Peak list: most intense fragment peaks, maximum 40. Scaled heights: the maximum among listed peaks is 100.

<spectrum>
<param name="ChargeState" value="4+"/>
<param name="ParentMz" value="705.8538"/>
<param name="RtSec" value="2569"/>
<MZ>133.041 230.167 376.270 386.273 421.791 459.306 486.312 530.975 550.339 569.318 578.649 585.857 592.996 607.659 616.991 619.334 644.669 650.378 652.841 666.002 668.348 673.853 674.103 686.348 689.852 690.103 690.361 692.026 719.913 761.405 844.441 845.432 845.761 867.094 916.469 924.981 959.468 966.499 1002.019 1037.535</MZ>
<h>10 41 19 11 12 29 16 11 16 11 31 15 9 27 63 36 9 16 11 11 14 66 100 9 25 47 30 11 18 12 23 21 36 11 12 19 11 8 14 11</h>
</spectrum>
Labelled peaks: b12+++ = 616.991, parent-CH4SO++++ M+1 = 690.103, tag ion = 230.167, y3-CH4SO = 619.334, b11+++ = 578.649, y2-CH4SO = 459.306, parent-CH4SO++++ = 689.852, b12++ = 924.981, y1 = 376.270, b9-NH3++ = 719.913, b5++ = 486.312, b8++ = 650.378, b6++ = 550.339, b7++ = 585.857, b4++ = 421.791, b12-NH3++ = 916.469, y5-CH4SO = 761.405, b13+++ = 666.002, b3++ = 386.273, C(cam) immonium = 133.041
Peptide: [+229.1629]-AK[+229.1629]LAEQAERYDDM[+15.9949]AAC[+57.0215]M[+15.9949]K[+229.1629]
Conf.: 99%
Calculated mass: 2819.4225 Da | Intensity explained: 51% | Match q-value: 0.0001 | Observed mass: 2819.386 Da | Order not shown by the fragments: A1-L3, R9-D11, A14-M17

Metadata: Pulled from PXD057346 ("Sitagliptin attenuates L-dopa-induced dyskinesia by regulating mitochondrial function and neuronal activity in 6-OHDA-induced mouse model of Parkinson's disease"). Organism: Mus musculus. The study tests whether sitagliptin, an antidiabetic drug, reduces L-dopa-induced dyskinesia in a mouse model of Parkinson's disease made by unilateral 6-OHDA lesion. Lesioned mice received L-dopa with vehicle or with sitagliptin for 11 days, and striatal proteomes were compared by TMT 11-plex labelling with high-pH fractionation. Recorded for this sample: run type: fraction series; material: striatum; mixed conditions: vehicle + L-dopa and sitagliptin + L-dopa; fraction: fraction 01. The sample was digested using trypsin. Instrument = Orbitrap Exploris 240; fragmentation = HCD.